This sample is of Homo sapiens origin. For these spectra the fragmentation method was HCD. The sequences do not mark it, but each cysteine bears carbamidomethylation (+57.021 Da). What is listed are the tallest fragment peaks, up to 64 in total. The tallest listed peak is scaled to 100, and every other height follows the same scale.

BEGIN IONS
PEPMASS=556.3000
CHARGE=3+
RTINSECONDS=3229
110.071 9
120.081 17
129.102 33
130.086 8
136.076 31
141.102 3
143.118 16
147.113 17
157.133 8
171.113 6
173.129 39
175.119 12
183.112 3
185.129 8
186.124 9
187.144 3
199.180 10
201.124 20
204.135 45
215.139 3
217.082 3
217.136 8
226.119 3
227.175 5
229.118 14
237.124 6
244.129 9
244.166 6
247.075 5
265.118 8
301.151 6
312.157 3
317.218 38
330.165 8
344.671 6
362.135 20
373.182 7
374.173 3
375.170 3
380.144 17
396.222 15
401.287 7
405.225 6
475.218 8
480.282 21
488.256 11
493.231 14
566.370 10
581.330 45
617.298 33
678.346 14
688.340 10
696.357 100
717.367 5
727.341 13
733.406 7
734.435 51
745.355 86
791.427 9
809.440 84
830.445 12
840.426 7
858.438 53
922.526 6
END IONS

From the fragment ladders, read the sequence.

Taking the precursor at m/z 556.3000 with its charge of 3+, we get a neutral mass of 1665.878 Da.

Take water plus a proton (19.018) as the start and read the y series from the C-terminus:
y1 147.113: +128.095 = K
y2 204.135: +57.022 = G
y3 317.218: +113.083 = L/I
y4 480.282: +163.064 = Y
y5 581.330: +101.048 = T
y6 696.357: +115.027 = D
y7 809.440: +113.083 = L/I
y8 922.526: +113.086 = L/I
From the last y ion up to MH+: 744.36 = residues not identified by this step

From the N-terminus, the b series, with one proton (1.007) as its origin:
b2 244.129: +243.122 = a gap that could be D + K, or R + S
b3 375.170: +131.041 = M
b4 488.256: +113.086 = L/I
b5 617.298: +129.042 = E
b6 688.340: +71.042 = A
b7 745.355: +57.015 = G
b8 858.438: +113.083 = L/I

Sequence with mass gaps: <243.122>MLEAGLLDTYLGK. Leu and Ile weigh the same, so both are written L.

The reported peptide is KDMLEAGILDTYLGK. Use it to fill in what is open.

KD weighs 243.122, for the gap of 243.122.
Whole peptide: calculated 1665.865 Da, measured 1665.878.

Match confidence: probable, 90%
Fragment ions: y1-18 129.102, y1-17 130.086, imm. Y 136.076, internal GI-28 143.118, y1 147.113, internal GI 171.113, y2-18 186.124, internal IL-28 199.180, internal LD-28 201.124, y2 204.135, internal DT 217.082, b2-18 226.119, internal IL 227.175, internal LD 229.118, internal TY-28 237.124, b2 244.129, internal DM 247.075, internal TY 265.118, internal LDT-18 312.157, y3 317.218, internal LDT 330.165, b6(2+) 344.671, internal DTY-18 362.135, b7(2+) 373.182, internal MLE 374.173, b3 375.170, internal DTY 380.144, y7-18(2+) 396.222, y7(2+) 405.225, y4 480.282, b4 488.256, internal LDTY 493.231, y5 581.330, b5 617.298, y6-18 678.346, b6 688.340, y6 696.357, b7-18 727.341, b7 745.355, y7-18 791.427, y7 809.440, a8 830.445, b8-18 840.426, b8 858.438, y8 922.526